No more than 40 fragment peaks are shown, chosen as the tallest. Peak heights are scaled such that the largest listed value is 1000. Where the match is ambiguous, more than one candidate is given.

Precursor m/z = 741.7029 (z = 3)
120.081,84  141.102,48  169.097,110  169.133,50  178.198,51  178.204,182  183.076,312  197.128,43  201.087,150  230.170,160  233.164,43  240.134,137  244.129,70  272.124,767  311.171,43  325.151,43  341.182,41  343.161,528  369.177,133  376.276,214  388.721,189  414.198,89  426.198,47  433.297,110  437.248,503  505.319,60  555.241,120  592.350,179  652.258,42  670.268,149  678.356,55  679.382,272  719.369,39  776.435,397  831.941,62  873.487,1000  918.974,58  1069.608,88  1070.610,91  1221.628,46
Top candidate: (ac)-SAAAAPAAEGEDAPVPPSSEK(tmt)
ID confidence: near certain, 99%
Molecular formula: C92[13C]4H152N23[15N]O36
Theoretical neutral mass: 2222.0906 Da
Precursor error: -1.7 ppm
Backbone bonds with an ion: 11 of 20
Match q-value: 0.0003
Protein: Protein DEK (Dek, Q7TNV0)
Observed mass: 2222.087 Da
Residues whose order the peaks leave open: S1-A2, P6-A13, P14-V15
Assignments:
376.276	y1
505.319	y2
592.350	y3
679.382	y4
776.435	y5
388.721	y5 2+
873.487	y6
437.248	y6 2+
1069.608	y8
201.087	b2
272.124	b3
343.161	b4
414.198	b5
183.076	b2-H2O
325.151	b4-H2O
244.129	a3
141.102	int. AP-CO
169.097	int. AP
169.133	int. PV-CO
197.128	int. PV
240.134	int. AAP
311.171	int. AAAP
369.177	int. PAAE
426.198	int. PAAEG
555.241	int. PAAEGE
230.170	tag ion
1070.610	y8 isotope

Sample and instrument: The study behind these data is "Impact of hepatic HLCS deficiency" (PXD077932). Sample origin: Mus musculus. Proteins were cut into peptides with trypsin. Peptides were fragmented with HCD and the spectra were recorded on Orbitrap Fusion Lumos.